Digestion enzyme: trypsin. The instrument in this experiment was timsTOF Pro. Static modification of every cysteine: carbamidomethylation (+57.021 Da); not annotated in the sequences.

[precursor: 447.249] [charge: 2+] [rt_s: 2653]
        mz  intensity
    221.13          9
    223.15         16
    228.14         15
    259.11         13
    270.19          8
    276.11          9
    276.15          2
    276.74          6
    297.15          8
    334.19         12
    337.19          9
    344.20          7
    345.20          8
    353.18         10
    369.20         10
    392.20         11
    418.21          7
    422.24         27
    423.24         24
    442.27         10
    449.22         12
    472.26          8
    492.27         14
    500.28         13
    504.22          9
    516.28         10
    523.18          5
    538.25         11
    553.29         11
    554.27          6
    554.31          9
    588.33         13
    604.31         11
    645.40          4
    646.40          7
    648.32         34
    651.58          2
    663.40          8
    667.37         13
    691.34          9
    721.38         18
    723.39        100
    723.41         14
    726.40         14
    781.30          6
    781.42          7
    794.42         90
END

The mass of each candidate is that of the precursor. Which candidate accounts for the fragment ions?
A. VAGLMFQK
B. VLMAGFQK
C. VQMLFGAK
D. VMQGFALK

(A)

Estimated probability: 98%
Interpreted peaks:
422.24	y3
553.29	y4
723.39	y6
794.42	y7
228.14	b3
472.26	b5
449.22	internal GLMF